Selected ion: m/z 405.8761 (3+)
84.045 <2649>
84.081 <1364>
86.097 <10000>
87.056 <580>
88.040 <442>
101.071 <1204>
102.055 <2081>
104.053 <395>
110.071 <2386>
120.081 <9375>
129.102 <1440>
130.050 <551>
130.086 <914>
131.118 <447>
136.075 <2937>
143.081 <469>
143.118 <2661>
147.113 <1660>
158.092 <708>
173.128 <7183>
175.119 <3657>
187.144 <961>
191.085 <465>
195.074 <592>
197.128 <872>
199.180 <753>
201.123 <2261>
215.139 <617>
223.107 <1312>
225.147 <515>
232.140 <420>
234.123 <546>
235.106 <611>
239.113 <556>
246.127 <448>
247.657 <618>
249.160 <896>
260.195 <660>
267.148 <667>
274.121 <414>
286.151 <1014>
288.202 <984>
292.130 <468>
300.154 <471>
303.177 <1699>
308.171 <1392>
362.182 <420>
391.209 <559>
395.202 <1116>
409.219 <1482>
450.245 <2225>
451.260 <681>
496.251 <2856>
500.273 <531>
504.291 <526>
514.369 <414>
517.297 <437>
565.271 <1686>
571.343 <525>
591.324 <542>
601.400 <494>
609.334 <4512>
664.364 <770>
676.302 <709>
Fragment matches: [(175.119, "y1+ +R"), (303.177, "y2+ +Q"), (450.245, "y3+ +F"), (565.271, "y4+ +D"), (308.171, "b2+ +[Carbamidomethyl]-IH"), (409.219, "b3+ +T"), (158.092, "y1-NH3+"), (286.151, "y2-NH3+"), (676.302, "y5-H2O+"), (391.209, "b3-H2O+"), (504.291, "b4-H2O+"), (143.118, "a1+"), (187.144, "int. TL-CO"), (197.128, "int. TL-H2O"), (215.139, "int. TL"), (239.113, "int. HT"), (84.045, "E-H2O immonium"), (86.097, "L/I immonium"), (88.040, "D immonium"), (101.071, "Q immonium"), (102.055, "E immonium"), (110.071, "H immonium"), (120.081, "F immonium")]
Rank 1: [Carbamidomethyl]-IHTLEDFQR
ID confidence: 0.50
Alternatives: IH[Carbamidomethyl]TLEDFQR (0.20)
Too few site-determining ions to place the modification firmly.
Neutral mass: 1214.606 Da

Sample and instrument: Organism of origin: Mus musculus. Sample conditions: genotype: wild type. Protein digestion was performed with trypsin. The spectra come from Q Exactive Plus, and fragmentation was by HCD.